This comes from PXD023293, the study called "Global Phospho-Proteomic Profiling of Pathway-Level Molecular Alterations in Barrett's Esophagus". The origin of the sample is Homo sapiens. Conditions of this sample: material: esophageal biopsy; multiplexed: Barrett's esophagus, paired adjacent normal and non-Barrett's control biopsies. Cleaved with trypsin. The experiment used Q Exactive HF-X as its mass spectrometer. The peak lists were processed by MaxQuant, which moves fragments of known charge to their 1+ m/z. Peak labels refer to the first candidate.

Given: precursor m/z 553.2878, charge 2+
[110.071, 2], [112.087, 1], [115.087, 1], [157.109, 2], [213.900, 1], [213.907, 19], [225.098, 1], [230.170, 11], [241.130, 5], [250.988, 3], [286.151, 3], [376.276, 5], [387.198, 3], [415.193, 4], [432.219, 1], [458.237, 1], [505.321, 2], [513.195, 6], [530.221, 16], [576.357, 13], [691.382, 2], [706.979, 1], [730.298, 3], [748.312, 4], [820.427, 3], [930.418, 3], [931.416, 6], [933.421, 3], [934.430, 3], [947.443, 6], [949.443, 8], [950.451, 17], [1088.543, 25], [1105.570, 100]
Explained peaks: 112.087 R-NH3 immonium, 230.170 cleaved tag, 286.151 b2, 376.276 y1, 387.198 a3, 415.193 b3, 505.321 y2, 513.195 b4-NH3, 530.221 b4, 576.357 y3, 691.382 y4, 730.298 b6, 820.427 y5, 1105.570 parent
Candidate peptides:
  REEDAEK[+229.1629] (prob. 99%)
PTMs: a TMT 6/10/11-plex tag on K7; Chemical formula: C42[13C]4H77N12[15N]O18; Calculated mass: 1104.5614 Da; Mass error: -0.3 ppm; Intensity explained: 60%; Cleavages seen: 5 of 6; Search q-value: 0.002; Source protein: Splicing factor U2AF 35 kDa subunit (U2AF1, Q01081); Species: Homo sapiens